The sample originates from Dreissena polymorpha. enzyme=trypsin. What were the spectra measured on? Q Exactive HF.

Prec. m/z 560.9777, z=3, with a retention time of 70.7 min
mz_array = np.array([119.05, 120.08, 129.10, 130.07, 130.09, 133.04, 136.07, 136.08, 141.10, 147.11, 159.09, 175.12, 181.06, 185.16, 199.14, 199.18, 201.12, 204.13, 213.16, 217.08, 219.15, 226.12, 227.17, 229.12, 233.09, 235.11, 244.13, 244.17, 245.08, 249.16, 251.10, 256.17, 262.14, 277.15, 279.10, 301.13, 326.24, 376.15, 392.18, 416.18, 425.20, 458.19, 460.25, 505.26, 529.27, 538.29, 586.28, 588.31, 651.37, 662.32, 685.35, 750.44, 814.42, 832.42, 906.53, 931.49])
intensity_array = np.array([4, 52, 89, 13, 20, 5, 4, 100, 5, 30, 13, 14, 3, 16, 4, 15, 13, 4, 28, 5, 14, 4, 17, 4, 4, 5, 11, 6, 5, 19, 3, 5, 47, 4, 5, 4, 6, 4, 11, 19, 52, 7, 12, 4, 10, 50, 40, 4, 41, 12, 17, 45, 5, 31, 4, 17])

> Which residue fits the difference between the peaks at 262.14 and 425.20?
The interval measures 163.06 and matches tyrosine (Y), residue mass 163.06.

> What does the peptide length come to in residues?
15 residues.

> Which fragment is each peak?
136.08 → immonium Y
129.10 → y(1)-H2O
120.08 → immonium F
425.20 → y(3)
538.29 → y(4)
262.14 → y(2)
750.44 → y(6)
651.37 → y(5)
832.42 → b(8)
147.11 → y(1)
213.16 → int VL
130.09 → y(1)-NH3
416.18 → int KN(+0.98)GD
249.16 → int LY-CO
227.17 → int LL
931.49 → b(9)
185.16 → int VL-CO
199.18 → int LL-CO
219.15 → a(2)
201.12 → int DL-CO
662.32 → b(6)
244.13 → y(2)-H2O
392.18 → int LYD
326.24 → int VLL
814.42 → b(8)-H2O
256.17 → int GVV
279.10 → int YD
906.53 → y(8)
277.15 → int LY
199.14 → int VV
229.12 → int DL
251.10 → int YD-CO

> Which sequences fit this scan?
FVKN(+0.98)GDLGVVLLYDK [0.90]

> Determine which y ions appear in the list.
y1, y2, y3, y4, y5, y6 and y8.

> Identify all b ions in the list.
b6, b8 and b9.

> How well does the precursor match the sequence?
Calculated m/z 560.9784 implies an error of -1.3 ppm.